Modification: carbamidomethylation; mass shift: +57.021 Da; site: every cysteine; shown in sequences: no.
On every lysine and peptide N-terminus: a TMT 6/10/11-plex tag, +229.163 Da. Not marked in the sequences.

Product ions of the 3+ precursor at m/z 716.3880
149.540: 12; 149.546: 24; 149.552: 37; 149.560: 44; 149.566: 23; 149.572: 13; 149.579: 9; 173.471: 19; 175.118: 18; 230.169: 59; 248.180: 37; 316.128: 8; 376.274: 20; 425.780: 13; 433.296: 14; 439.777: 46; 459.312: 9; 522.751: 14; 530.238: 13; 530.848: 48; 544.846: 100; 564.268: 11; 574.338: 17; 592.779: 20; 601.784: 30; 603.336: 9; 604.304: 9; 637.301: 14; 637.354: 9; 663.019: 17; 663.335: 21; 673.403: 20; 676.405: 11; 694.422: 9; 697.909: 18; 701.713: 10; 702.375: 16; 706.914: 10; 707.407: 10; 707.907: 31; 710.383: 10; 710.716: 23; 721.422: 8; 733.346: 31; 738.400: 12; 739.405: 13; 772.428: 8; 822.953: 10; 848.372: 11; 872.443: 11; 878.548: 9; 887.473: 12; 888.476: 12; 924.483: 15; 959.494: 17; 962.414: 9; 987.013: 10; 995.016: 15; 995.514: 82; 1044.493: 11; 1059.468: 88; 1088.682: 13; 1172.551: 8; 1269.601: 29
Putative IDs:
1. AGKYPLPNDETEQAR 0.99
Monoisotopic mass: 2146.1424 Da | Mass error: -0.1 ppm | Intensity explained: 41% | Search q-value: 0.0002 | Source protein: Methyltransferase domain-containing protein (CTHT_0044530, G0S947) | Observed mass: 2146.142 Da
Annotation:
149.540: 12 = none; 149.546: 24 = none; 149.552: 37 = none; 149.560: 44 = none; 149.566: 23 = none; 149.572: 13 = none; 149.579: 9 = none; 173.471: 19 = none; 175.118: 18 = y1+; 230.169: 59 = cleaved tag; 248.180: 37 = none; 316.128: 8 = none; 376.274: 20 = none; 425.780: 13 = none; 433.296: 14 = none; 439.777: 46 = b4++; 459.312: 9 = none; 522.751: 14 = none; 530.238: 13 = y9++; 530.848: 48 = none; 544.846: 100 = b6++; 564.268: 11 = none; 574.338: 17 = none; 592.779: 20 = none; 601.784: 30 = none; 603.336: 9 = none; 604.304: 9 = y5+; 637.301: 14 = none; 637.354: 9 = none; 663.019: 17 = none; 663.335: 21 = none; 673.403: 20 = none; 676.405: 11 = none; 694.422: 9 = none; 697.909: 18 = none; 701.713: 10 = none; 702.375: 16 = none; 706.914: 10 = none; 707.407: 10 = none; 707.907: 31 = b9++; 710.383: 10 = prec-H2O+++; 710.716: 23 = prec-NH3+++; 721.422: 8 = none; 733.346: 31 = y6+; 738.400: 12 = none; 739.405: 13 = none; 772.428: 8 = b10++; 822.953: 10 = b11++; 848.372: 11 = y7+; 872.443: 11 = none; 878.548: 9 = b4+; 887.473: 12 = b12++; 888.476: 12 = none; 924.483: 15 = none; 959.494: 17 = none; 962.414: 9 = y8+; 987.013: 10 = b14++; 995.016: 15 = none; 995.514: 82 = none; 1044.493: 11 = none; 1059.468: 88 = y9+; 1088.682: 13 = b6+; 1172.551: 8 = y10+; 1269.601: 29 = y11+

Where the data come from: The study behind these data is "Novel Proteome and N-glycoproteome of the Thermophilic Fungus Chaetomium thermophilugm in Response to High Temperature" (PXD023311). Organism of origin: Thermochaetoides thermophila. Sample conditions: strain: CGMCC 3.17990; material: mycelium; medium: CCM medium; time: 3 days growth; temperature: 30, 50 and 55 °C mixed in one TMT set; fraction: 14. Protein cleavage by trypsin. Mass spectrometer Q Exactive Plus, fragmentation HCD.